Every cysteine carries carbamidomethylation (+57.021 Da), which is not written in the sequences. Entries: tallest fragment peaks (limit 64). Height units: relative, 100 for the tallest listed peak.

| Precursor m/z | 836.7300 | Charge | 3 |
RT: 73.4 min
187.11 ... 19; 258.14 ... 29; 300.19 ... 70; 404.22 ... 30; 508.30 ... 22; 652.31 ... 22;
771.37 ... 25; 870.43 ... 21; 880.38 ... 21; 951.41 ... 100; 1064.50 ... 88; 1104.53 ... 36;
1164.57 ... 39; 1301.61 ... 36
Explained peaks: 771.37 y7, 870.43 y8 +V, 1104.53 y10 +SF, 880.38 b8, 951.41 b9 +A, 1064.50 b10 +L, 187.11 y4-NH3^2
Putative peptide: GQDEHLEAALPGWSFVHDEATAK, 0.90
Theoretical neutral mass: 2507.1717 Da
Mass error: -1.4 ppm
Share of listed intensity explained: 56%
Bonds covered: 6 of 22
Order taken from the database: G1-A8, P11-W13, S14-F15, H17-K23

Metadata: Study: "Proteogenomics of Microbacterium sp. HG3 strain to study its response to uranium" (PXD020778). The biological material was derived from Microbacterium sp. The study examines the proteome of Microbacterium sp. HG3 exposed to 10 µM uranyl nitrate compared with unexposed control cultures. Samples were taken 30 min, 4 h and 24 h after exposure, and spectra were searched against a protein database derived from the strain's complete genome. Peptides were produced with trypsin as the protease. MS/MS acquired on Q Exactive HF.